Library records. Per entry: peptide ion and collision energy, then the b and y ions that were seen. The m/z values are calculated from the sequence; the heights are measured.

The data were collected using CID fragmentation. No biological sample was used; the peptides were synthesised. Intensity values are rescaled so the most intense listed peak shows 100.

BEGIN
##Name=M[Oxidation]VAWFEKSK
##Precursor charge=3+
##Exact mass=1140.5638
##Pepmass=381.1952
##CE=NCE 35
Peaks
m=147.113;h=19[y(1)]  m=181.624;h=1[y(3)^2]  m=234.145;h=3[y(2)]  m=246.145;h=3[y(4)^2]
m=247.111;h=10[b(2)]  m=318.148;h=5[b(3)]  m=319.679;h=8[y(5)^2]  m=362.240;h=7[y(3)]
m=412.719;h=21[y(6)^2]  m=448.237;h=100[y(7)^2]  m=454.720;h=4[b(7)^2]  m=491.282;h=6[y(4)]
m=498.236;h=77[b(8)^2]  m=504.228;h=3[b(4)]  m=638.351;h=7[y(5)]  m=651.296;h=1[b(5)]
m=780.339;h=1[b(6)]  m=824.430;h=1[y(6)]  m=908.433;h=1[b(7)]
END

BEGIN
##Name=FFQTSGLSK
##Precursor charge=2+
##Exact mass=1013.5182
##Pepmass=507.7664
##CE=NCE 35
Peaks
m=147.113;h=1[y(1)]  m=234.145;h=4[y(2)]  m=246.145;h=1[y(5)^2]  m=295.144;h=30[b(2)]
m=347.229;h=1[y(3)]  m=360.698;h=7[y(7)^2]  m=404.250;h=5[y(4)]  m=423.203;h=12[b(3)]
m=434.232;h=7[y(8)^2]  m=491.282;h=13[y(5)]  m=524.250;h=4[b(4)]  m=592.330;h=42[y(6)]
m=611.282;h=2[b(5)]  m=668.304;h=1[b(6)]  m=720.389;h=100[y(7)]  m=781.388;h=3[b(7)]
m=867.457;h=6[y(8)]  m=868.420;h=3[b(8)]
END

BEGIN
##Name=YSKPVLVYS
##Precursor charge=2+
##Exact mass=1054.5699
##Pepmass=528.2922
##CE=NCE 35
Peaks
m=238.629;h=1[b(4)^2]  m=251.103;h=5[b(2)]  m=269.113;h=45[y(2)]  m=344.705;h=1[b(6)^2]
m=368.182;h=4[y(3)]  m=379.198;h=4[b(3)]  m=394.239;h=6[b(7)^2]  m=475.771;h=100[b(8)^2]
m=476.250;h=100[b(4)]  m=481.266;h=2[y(4)]  m=575.319;h=2[b(5)]  m=677.387;h=4[y(6)]
m=688.403;h=10[b(6)]  m=787.471;h=94[b(7)]  m=805.482;h=4[y(7)]  m=892.514;h=1[y(8)]
m=950.535;h=6[b(8)]
END

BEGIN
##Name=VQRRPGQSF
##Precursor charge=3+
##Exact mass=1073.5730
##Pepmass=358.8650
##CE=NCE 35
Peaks
m=166.086;h=14[y(1)]  m=192.621;h=1[b(3)^2]  m=228.134;h=1[b(2)]  m=253.118;h=6[y(2)]
m=270.672;h=1[b(4)^2]  m=319.198;h=1[b(5)^2]  m=347.709;h=55[b(6)^2]  m=381.177;h=1[y(3)]
m=411.738;h=28[b(7)^2]  m=424.230;h=1[y(7)^2]  m=455.254;h=100[b(8)^2]  m=488.260;h=3[y(8)^2]
m=535.251;h=1[y(5)]  m=540.336;h=1[b(4)]  m=637.389;h=1[b(5)]  m=691.352;h=1[y(6)]
m=694.411;h=1[b(6)]
END

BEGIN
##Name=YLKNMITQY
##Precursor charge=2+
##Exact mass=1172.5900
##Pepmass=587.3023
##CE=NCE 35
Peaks
m=182.081;h=7[y(1)]  m=260.150;h=1[b(4)^2]  m=277.155;h=17[b(2)]  m=310.140;h=15[y(2)]
m=382.212;h=2[b(6)^2]  m=405.250;h=10[b(3)]  m=411.187;h=61[y(3)]  m=432.736;h=3[b(7)^2]
m=496.765;h=46[b(8)^2]  m=519.293;h=3[b(4)]  m=524.271;h=13[y(4)]  m=650.333;h=17[b(5)]
m=655.312;h=3[y(5)]  m=763.417;h=100[b(6)]  m=769.355;h=16[y(6)]  m=864.465;h=40[b(7)]
m=897.450;h=63[y(7)]  m=992.523;h=24[b(8)]  m=1010.534;h=3[y(8)]
END

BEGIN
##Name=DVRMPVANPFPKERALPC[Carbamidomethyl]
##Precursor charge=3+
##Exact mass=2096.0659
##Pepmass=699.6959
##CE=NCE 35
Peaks
m=215.103;h=1[b(2)]  m=276.101;h=23[y(2)]  m=300.152;h=1[b(5)^2]  m=371.204;h=4[b(3)]
m=373.187;h=1[y(6)^2]  m=385.205;h=3[b(7)^2]  m=389.185;h=2[y(3)]  m=437.234;h=2[y(7)^2]
m=442.226;h=9[b(8)^2]  m=460.222;h=1[y(4)]  m=485.761;h=13[y(8)^2]  m=490.753;h=18[b(9)^2]
m=502.244;h=3[b(4)]  m=559.295;h=3[y(9)^2]  m=564.287;h=6[b(10)^2]  m=599.297;h=6[b(5)]
m=612.813;h=8[b(11)^2]  m=616.324;h=8[y(5)]  m=664.843;h=27[y(11)^2]  m=676.861;h=6[b(12)^2]
m=741.382;h=3[b(13)^2]  m=745.366;h=7[y(6)]  m=749.895;h=1[y(13)^2]  m=769.403;h=15[b(7)]
m=798.422;h=9[y(14)^2]  m=819.433;h=5[b(14)^2]  m=854.951;h=10[b(15)^2]  m=863.942;h=6[y(15)^2]
m=873.461;h=12[y(7)]  m=883.445;h=52[b(8)]  m=911.493;h=72[b(16)^2]  m=960.020;h=9[b(17)^2]
m=970.514;h=100[y(8)]  m=980.498;h=2[b(9)]  m=991.527;h=1[y(17)^2]  m=1117.582;h=3[y(9)]
m=1127.567;h=12[b(10)]  m=1214.635;h=4[y(10)]  m=1328.678;h=1[y(11)]  m=1399.715;h=1[y(12)]
m=1481.757;h=1[b(13)]
END

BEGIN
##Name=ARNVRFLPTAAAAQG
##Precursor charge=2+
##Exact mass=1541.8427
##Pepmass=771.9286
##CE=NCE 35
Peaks
m=228.146;h=1[b(2)]  m=275.135;h=1[y(3)]  m=342.188;h=6[b(3)]  m=346.172;h=1[y(4)]
m=417.209;h=2[y(5)]  m=429.259;h=3[b(7)^2]  m=441.257;h=7[b(4)]  m=488.246;h=4[y(6)]
m=528.309;h=10[b(9)^2]  m=563.828;h=10[b(10)^2]  m=589.294;h=1[y(7)]  m=597.358;h=13[b(5)]
m=599.346;h=36[b(11)^2]  m=601.338;h=4[y(12)^2]  m=634.865;h=47[b(12)^2]  m=658.359;h=2[y(13)^2]
m=670.383;h=54[b(13)^2]  m=686.347;h=21[y(8)]  m=734.413;h=100[b(14)^2]  m=736.410;h=18[y(14)^2]
m=744.426;h=14[b(6)]  m=799.431;h=4[y(9)]  m=857.510;h=13[b(7)]  m=946.499;h=1[y(10)]
m=954.563;h=1[b(8)]  m=1055.611;h=2[b(9)]  m=1102.600;h=4[y(11)]  m=1126.648;h=2[b(10)]
m=1197.685;h=1[b(11)]  m=1201.669;h=12[y(12)]  m=1268.722;h=4[b(12)]  m=1315.712;h=15[y(13)]
m=1339.759;h=2[b(13)]
END

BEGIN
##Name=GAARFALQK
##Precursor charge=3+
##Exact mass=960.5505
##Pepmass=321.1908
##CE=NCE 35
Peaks
m=129.066;h=7[b(2)]  m=138.089;h=1[y(2)^2]  m=147.113;h=1[y(1)]  m=178.606;h=1[b(4)^2]
m=194.631;h=1[y(3)^2]  m=200.103;h=1[b(3)]  m=230.150;h=1[y(4)^2]  m=252.140;h=1[b(5)^2]
m=275.171;h=1[y(2)]  m=287.658;h=7[b(6)^2]  m=303.684;h=1[y(5)^2]  m=344.200;h=1[b(7)^2]
m=356.204;h=2[b(4)]  m=381.735;h=2[y(6)^2]  m=388.255;h=6[y(3)]  m=408.230;h=4[b(8)^2]
m=417.253;h=100[y(7)^2]  m=452.772;h=1[y(8)^2]  m=459.293;h=1[y(4)]  m=503.272;h=1[b(5)]
m=574.310;h=1[b(6)]  m=606.361;h=1[y(5)]  m=687.394;h=1[b(7)]
END

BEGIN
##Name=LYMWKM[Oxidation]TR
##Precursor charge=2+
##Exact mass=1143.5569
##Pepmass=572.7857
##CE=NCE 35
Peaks
m=175.119;h=2[y(1)]  m=276.152;h=8[y(4)^2]  m=276.167;h=8[y(2)]  m=277.155;h=47[b(2)]
m=361.688;h=1[b(5)^2]  m=369.192;h=8[y(5)^2]  m=408.195;h=11[b(3)]  m=423.202;h=25[y(3)]
m=434.712;h=100[y(6)^2]  m=435.206;h=40[b(6)^2]  m=516.244;h=65[y(7)^2]  m=551.297;h=58[y(4)]
m=594.274;h=11[b(4)]  m=722.369;h=3[b(5)]  m=737.376;h=88[y(5)]  m=868.417;h=81[y(6)]
m=869.405;h=32[b(6)]  m=970.453;h=4[b(7)]  m=1031.480;h=2[y(7)]
END

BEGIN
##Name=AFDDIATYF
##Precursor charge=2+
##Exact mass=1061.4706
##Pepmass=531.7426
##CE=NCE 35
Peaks
m=166.086;h=31[y(1)]  m=219.113;h=22[b(2)]  m=329.150;h=8[y(2)]  m=334.140;h=5[b(3)]
m=430.197;h=28[y(3)]  m=449.167;h=95[b(4)]  m=501.234;h=100[y(4)]  m=562.251;h=56[b(5)]
m=614.318;h=5[y(5)]  m=633.288;h=19[b(6)]  m=729.345;h=2[y(6)]  m=734.336;h=9[b(7)]
m=897.399;h=45[b(8)]
END

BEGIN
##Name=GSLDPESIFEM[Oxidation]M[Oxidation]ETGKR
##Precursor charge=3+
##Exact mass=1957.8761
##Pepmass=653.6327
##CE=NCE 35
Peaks
m=231.145;h=1[y(4)^2]  m=258.145;h=1[b(3)]  m=303.214;h=1[y(2)]  m=360.235;h=1[y(3)]
m=369.184;h=1[y(6)^2]  m=373.172;h=10[b(4)]  m=442.702;h=1[y(7)^2]  m=461.283;h=1[y(4)]
m=470.225;h=1[b(5)]  m=507.223;h=1[y(8)^2]  m=580.757;h=2[y(9)^2]  m=590.326;h=1[y(5)]
m=599.267;h=1[b(6)]  m=637.299;h=1[y(10)^2]  m=680.815;h=2[y(11)^2]  m=686.299;h=1[b(7)]
m=745.337;h=2[y(12)^2]  m=793.863;h=100[y(13)^2]  m=799.383;h=1[b(8)]  m=851.377;h=53[y(14)^2]
m=884.396;h=1[y(7)]  m=892.890;h=1[b(16)^2]  m=907.919;h=24[y(15)^2]  m=946.452;h=1[b(9)]
m=1160.507;h=1[y(9)]  m=1599.655;h=1[b(14)]
END

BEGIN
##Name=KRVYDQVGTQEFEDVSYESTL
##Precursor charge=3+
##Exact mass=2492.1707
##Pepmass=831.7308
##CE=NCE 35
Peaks
m=233.150;h=1[y(2)]  m=274.171;h=4[b(4)^2]  m=285.203;h=5[b(2)]  m=320.182;h=6[y(3)]
m=384.272;h=10[b(3)]  m=445.248;h=16[b(7)^2]  m=449.224;h=5[y(4)]  m=524.283;h=11[b(9)^2]
m=547.335;h=6[b(4)]  m=588.312;h=30[b(10)^2]  m=612.288;h=5[y(5)]  m=652.833;h=41[b(11)^2]
m=662.362;h=22[b(5)]  m=699.320;h=32[y(6)]  m=726.367;h=30[b(12)^2]  m=790.421;h=25[b(6)]
m=798.388;h=8[y(7)]  m=848.402;h=3[b(14)^2]  m=889.489;h=12[b(7)]  m=897.936;h=63[b(15)^2]
m=913.415;h=6[y(8)]  m=941.453;h=15[b(16)^2]  m=946.510;h=2[b(8)]  m=1022.984;h=50[b(17)^2]
m=1042.458;h=10[y(9)]  m=1047.558;h=2[b(9)]  m=1087.505;h=86[b(18)^2]  m=1131.021;h=91[b(19)^2]
m=1181.545;h=100[b(20)^2]  m=1183.045;h=23[y(20)^2]  m=1189.526;h=8[y(10)]  m=1304.659;h=1[b(11)]
m=1318.568;h=14[y(11)]  m=1446.627;h=2[y(12)]  m=1547.675;h=2[y(13)]  m=1604.696;h=8[y(14)]
m=1695.797;h=1[b(14)]
END

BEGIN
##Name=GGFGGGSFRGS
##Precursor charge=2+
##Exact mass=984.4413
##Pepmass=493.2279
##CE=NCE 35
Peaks
m=163.071;h=3[y(2)]  m=262.119;h=14[b(3)]  m=305.651;h=1[y(6)^2]  m=319.140;h=37[b(4)]
m=319.172;h=37[y(3)]  m=334.162;h=1[y(7)^2]  m=362.672;h=4[y(8)^2]  m=376.162;h=18[b(5)]
m=412.196;h=11[b(9)^2]  m=433.183;h=10[b(6)]  m=436.206;h=88[y(9)^2]  m=440.707;h=25[b(10)^2]
m=464.717;h=5[y(10)^2]  m=466.241;h=34[y(4)]  m=520.215;h=4[b(7)]  m=553.273;h=28[y(5)]
m=610.294;h=52[y(6)]  m=667.283;h=80[b(8)]  m=667.316;h=80[y(7)]  m=724.337;h=100[y(8)]
m=823.385;h=17[b(9)]  m=871.406;h=1[y(9)]  m=880.406;h=2[b(10)]
END

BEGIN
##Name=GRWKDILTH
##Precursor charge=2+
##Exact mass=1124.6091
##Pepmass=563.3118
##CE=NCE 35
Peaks
m=214.130;h=4[b(2)]  m=242.150;h=3[y(4)^2]  m=257.124;h=31[y(2)]  m=322.169;h=6[b(5)^2]
m=370.208;h=14[y(3)]  m=378.711;h=4[b(6)^2]  m=400.209;h=7[b(3)]  m=435.253;h=11[b(7)^2]
m=483.293;h=85[y(4)]  m=485.777;h=34[b(8)^2]  m=528.304;h=41[b(4)]  m=534.801;h=19[y(8)^2]
m=598.320;h=17[y(5)]  m=643.331;h=93[b(5)]  m=726.414;h=8[y(6)]  m=756.415;h=23[b(6)]
m=869.499;h=65[b(7)]  m=912.494;h=11[y(7)]  m=970.547;h=100[b(8)]
END